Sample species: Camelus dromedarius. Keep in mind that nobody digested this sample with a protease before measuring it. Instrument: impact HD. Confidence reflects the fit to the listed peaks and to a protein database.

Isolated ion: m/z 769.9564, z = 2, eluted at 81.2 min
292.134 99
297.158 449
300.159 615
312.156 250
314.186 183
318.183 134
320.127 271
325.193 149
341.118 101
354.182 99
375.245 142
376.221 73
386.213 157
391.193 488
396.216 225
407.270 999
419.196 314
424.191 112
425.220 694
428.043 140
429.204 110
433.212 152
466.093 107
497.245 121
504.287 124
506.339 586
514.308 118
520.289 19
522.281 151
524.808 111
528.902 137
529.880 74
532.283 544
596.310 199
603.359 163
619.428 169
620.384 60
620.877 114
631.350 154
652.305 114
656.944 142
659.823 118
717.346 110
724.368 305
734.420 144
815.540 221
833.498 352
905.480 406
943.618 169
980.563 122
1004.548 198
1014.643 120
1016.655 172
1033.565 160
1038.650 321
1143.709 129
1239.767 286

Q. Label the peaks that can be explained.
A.
297.158	int(PQA)
300.159	b3
325.193	int(VPQ)
375.245	int(VFK)
407.270	y3
425.220	int(PQAQ)
506.339	y4
596.310	b6
619.428	y5
620.384	y11++
724.368	b7
815.540	y7
943.618	y8
1014.643	y9
1033.565	b10
1239.767	y11

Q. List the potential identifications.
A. AEVPQAQPVLVFKL [0.99]

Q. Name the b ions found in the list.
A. b3, b6, b7 and b10.

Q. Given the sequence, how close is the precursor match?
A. Since the calculated m/z is 769.9507, the error works out to +7.4 ppm.

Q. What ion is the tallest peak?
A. The ion y3 accounts for m/z 407.270: the last 3 residues (FKL), charge 1+.